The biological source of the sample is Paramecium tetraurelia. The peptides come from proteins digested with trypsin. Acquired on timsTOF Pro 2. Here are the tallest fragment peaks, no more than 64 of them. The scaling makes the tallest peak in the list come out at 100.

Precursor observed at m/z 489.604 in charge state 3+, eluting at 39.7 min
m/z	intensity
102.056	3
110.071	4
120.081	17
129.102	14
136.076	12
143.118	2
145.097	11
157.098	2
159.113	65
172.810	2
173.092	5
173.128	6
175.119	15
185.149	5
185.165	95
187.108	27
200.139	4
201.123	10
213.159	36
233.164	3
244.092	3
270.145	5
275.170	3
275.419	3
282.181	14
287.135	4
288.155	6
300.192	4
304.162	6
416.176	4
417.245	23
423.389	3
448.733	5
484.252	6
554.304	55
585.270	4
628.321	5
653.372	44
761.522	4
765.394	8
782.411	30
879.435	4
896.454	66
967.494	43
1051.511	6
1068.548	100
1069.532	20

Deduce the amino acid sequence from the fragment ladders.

Precursor neutral mass is 1465.790 Da (m/z 489.604, charge state 3+).

y series, read from the C-terminus, starting from water plus a proton (19.018):
y1 175.119: +156.101 = R
y2 304.162: +129.043 = E
y3 417.245: +113.083 = L/I
y4 554.304: +137.059 = H
y5 653.372: +99.068 = V
y6 782.411: +129.039 = E
y7 896.454: +114.043 = N
y8 967.494: +71.040 = A
y9 1068.548: +101.054 = T
Taking the last y ion from MH+ leaves 398.25 = residues left unassigned

b-ion ladder, read starting at the N-terminus, from a single proton (1.007):
b2 213.159: +212.152 = a gap that could be L/I + V
b3 300.192: +87.033 = S

b 300.192 plus y 1068.548 differs from the neutral mass plus two protons by 99.06 = V

Putting the steps together: {212.152}SVTANEVHLER. This is not a full sequence. L stands for leucine or isoleucine, which have the same mass.

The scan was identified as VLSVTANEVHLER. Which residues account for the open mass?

212.152 Da is VL, whose residues add up to 212.152.
Calculated mass 1465.789 Da; observed 1465.790 Da.

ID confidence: 99%
Peak annotations: 175.119 is y1; 304.162 is y2; 417.245 is y3; 554.304 is y4; 653.372 is y5; 782.411 is y6; 896.454 is y7; 448.733 is y7++; 967.494 is y8; 484.252 is y8++; 1068.548 is y9; 213.159 is b2; 300.192 is b3; 287.135 is y2-NH3; 765.394 is y6-NH3; 879.435 is y7-NH3; 1051.511 is y9-NH3; 282.181 is b3-H2O; 185.165 is a2; 145.097 is int. TA-CO; 159.113 is int. SV-CO; 173.092 is int. TA; 173.128 is int. LS-CO; 187.108 is int. SV; 201.123 is int. LS; 244.092 is int. NE; 270.145 is int. SVT-H2O; 288.155 is int. SVT; 416.176 is int. TANE; 102.056 is imm. E; 110.071 is imm. H